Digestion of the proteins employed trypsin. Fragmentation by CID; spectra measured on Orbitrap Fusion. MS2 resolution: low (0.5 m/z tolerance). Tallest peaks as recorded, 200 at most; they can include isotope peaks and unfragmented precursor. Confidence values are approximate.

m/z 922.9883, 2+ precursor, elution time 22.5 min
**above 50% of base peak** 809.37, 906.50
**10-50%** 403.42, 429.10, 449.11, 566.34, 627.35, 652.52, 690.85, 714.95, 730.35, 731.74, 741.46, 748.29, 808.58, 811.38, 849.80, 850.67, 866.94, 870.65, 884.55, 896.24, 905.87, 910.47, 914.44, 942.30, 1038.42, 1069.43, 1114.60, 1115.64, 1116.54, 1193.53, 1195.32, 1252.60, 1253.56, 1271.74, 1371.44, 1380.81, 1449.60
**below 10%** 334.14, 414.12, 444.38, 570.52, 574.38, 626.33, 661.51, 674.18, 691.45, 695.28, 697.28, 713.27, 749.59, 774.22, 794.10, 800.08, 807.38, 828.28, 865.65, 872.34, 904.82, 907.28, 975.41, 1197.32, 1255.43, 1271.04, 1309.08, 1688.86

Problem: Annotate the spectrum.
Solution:
y6	674.18
y12^2	690.85
y13^2	741.46
y7	811.38
y15^2	849.80
b8	906.50
y11	1252.60
b12	1371.44
y12	1380.81

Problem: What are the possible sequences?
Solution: FTDTKGKQQHVTMPAR
P(correct): 0.99

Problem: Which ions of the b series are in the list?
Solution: b8 and b12.